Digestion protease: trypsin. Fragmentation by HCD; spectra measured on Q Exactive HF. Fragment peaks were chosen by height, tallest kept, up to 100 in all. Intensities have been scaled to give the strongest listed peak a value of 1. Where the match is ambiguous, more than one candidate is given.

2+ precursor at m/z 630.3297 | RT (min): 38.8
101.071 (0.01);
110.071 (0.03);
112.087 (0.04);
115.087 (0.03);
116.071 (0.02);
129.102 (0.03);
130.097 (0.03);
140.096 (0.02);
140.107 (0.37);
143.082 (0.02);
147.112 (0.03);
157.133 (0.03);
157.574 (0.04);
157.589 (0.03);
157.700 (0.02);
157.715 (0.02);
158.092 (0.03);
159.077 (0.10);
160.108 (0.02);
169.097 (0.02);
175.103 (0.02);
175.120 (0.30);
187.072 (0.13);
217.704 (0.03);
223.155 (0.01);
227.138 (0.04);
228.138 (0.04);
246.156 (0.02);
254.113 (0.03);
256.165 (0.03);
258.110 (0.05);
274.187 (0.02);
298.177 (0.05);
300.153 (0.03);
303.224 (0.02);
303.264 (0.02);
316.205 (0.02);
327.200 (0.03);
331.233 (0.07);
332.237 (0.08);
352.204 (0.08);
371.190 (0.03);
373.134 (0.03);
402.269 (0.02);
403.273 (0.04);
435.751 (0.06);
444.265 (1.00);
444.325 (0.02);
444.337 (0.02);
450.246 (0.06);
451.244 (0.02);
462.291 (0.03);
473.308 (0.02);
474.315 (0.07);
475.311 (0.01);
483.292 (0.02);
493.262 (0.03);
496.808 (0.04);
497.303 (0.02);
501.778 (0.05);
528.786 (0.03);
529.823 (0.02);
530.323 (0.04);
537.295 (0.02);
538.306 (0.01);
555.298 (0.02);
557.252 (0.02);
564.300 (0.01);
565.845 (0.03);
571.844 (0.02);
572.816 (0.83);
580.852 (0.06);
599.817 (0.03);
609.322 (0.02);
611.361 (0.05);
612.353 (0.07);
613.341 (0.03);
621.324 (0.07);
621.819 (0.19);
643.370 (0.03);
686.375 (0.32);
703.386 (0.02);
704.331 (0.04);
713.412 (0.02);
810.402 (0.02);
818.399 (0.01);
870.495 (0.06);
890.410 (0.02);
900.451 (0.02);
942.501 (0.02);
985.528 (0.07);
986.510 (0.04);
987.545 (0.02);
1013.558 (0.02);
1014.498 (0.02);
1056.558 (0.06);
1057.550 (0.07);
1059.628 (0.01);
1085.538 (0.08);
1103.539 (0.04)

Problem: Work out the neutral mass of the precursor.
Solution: The m/z less the proton mass (1.00728), all multiplied by 2, is 1258.645 Da.

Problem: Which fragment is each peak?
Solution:
- y1 +R, 175.120
- y2 +A, 246.156
- y4 +GF, 450.246
- y6++ +PR, 352.204
- y7++ +K[Propionyl], 444.265
- y8++ +D, 501.778
- y9++ +A, 537.295
- y10++ +A, 572.816
- b2 +DA, 187.072
- b3 +A, 258.110
- b4 +D, 373.134
- b5 +K[Propionyl], 557.252
- b7 +PR, 810.402
- b9 +GF, 1014.498
- b10 +A, 1085.538
- y1-NH3, 158.092
- y6-NH3, 686.375
- y7-NH3, 870.495
- y7-NH3++, 435.751
- y8-NH3, 985.528
- y8-NH3++, 493.262
- y9-NH3, 1056.558
- y9-NH3++, 528.786
- y10-NH3++, 564.300
- a2, 159.077
- a9, 986.510
- precursor-H2O++, 621.324
- precursor-NH3++, 621.819
- int AA-CO, 115.087
- int AA, 143.082
- int DK[Propionyl], 300.153
- int ADK[Propionyl], 371.190
- imm(R-NH3), 112.087

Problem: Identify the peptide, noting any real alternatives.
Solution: DAADK[Propionyl]PRGFAR (prob. 90%)